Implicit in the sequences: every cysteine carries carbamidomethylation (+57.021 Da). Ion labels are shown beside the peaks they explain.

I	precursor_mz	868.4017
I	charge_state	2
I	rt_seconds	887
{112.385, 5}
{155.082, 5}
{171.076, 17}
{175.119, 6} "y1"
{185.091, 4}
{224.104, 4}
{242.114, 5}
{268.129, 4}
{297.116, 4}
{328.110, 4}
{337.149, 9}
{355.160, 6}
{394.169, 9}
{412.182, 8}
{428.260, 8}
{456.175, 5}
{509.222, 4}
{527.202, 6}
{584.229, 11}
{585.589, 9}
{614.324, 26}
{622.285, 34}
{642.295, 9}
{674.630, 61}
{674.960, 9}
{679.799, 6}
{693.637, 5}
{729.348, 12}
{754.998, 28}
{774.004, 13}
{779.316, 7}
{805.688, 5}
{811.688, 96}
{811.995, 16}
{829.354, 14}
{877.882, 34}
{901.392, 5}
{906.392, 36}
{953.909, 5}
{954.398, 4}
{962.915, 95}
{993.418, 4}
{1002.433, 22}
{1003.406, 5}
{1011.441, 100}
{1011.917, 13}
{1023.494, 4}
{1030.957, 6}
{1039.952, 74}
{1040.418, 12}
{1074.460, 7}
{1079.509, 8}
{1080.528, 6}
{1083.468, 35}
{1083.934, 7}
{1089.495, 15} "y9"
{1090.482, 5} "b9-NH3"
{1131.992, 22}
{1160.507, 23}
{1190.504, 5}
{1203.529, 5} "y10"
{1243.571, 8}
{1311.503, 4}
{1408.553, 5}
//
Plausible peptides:
- IYQQNPEAYSHTER | 60%
Observed mass: 1734.789 Da

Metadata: The sample derives from Bos taurus. Experimental condition: strain: Holstein; material: rumen epithelium. enzyme=trypsin. Recorded with HCD fragmentation (instrument: Q Exactive HF).